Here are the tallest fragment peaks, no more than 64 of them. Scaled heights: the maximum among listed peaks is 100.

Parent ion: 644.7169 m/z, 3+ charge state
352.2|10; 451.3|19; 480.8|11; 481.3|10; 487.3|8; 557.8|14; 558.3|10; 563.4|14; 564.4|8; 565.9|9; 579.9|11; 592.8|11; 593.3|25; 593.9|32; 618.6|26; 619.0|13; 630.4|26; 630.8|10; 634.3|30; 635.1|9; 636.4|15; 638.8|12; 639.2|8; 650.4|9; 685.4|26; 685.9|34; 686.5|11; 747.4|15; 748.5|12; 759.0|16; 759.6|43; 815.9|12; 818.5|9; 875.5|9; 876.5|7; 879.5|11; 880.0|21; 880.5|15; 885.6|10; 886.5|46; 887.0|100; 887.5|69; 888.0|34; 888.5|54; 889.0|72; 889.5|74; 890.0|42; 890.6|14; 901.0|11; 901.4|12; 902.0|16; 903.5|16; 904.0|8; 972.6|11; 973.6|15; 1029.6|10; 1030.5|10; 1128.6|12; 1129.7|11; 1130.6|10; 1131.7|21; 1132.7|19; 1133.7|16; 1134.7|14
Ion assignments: [(563.4, "y4"), (634.3, "y5"), (747.4, "y6"), (818.5, "y7"), (875.5, "y8"), (972.6, "y9"), (487.3, "y9²⁺"), (1029.6, "y10"), (565.9, "y11²⁺"), (352.2, "b3²⁺"), (903.5, "b5"), (480.8, "b6²⁺"), (557.8, "b8²⁺"), (593.3, "b9²⁺"), (759.0, "b12²⁺"), (879.5, "b14²⁺"), (885.6, "b5-H2O"), (886.5, "b5-NH3"), (685.4, "b11²⁺ or b3-H2O")]
Rank 1: (+304.21)-RLEVTGPGALAFLQR (confident, 99%)
Modifications: a TMTpro tag on the N-terminus
Molecular formula: C81[13C]7H147N23[15N]2O23
Calculated mass: 1931.1277 Da
Share of listed intensity explained: 23%
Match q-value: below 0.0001
Source protein: Dimethylglycine oxidase (KY5_1140, A0A291Q3R3)
Organism: Streptomyces formicae

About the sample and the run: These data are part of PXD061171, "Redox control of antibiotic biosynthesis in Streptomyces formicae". Biological source: Streptomyces formicae. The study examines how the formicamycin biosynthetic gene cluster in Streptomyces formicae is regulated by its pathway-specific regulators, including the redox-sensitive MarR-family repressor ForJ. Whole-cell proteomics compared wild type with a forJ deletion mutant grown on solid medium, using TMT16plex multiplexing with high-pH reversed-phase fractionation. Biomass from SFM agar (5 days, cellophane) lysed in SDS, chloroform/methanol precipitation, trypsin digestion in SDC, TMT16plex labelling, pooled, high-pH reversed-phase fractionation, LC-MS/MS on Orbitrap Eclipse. Recorded for this sample: material: whole-cell biomass; medium: SFM agar; time: 5 days growth. Protease used: trypsin. MS/MS on Orbitrap Eclipse, fragmentation by CID. Fragment m/z values are accurate only to about 0.5.